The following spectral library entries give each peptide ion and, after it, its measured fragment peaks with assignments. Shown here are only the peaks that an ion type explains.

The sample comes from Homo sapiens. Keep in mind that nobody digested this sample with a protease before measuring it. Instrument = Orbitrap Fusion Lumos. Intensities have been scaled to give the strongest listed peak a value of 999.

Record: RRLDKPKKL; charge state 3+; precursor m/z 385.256
132.102 30 y1
260.198 69 y2
335.213 23 b5^2
354.251 41 int(KPK)
482.346 30 int(KPKK)
524.295 48 b4-NH3
541.322 342 b4
652.391 38 b5-NH3
669.417 46 b5
877.538 121 b7-NH3
894.565 543 b7
1005.627 73 b8-NH3
1022.660 860 b8
1153.756 999 precursor
Posterior probability: 98%

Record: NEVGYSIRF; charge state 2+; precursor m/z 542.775
120.081 38 immonium F
136.076 103 immonium Y
216.099 186 a2
226.083 76 b2-H2O
244.093 351 b2
343.162 117 b3
522.305 101 y4
685.370 131 y5
742.391 999 y6
841.459 792 y7
Posterior probability: 99%

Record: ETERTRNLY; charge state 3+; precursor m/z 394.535
102.055 17 a1
136.076 192 immonium Y
182.082 85 y1
498.232 13 b4-H2O
528.301 15 int(RTRN)
666.360 11 y5
755.382 192 b6-H2O
773.393 14 b6
822.461 40 y6
859.441 11 a7
869.425 999 b7-H2O
887.435 34 b7
933.493 16 y7-H2O
951.504 82 y7
982.509 110 b8-H2O
1052.552 137 y8
Posterior probability: 99%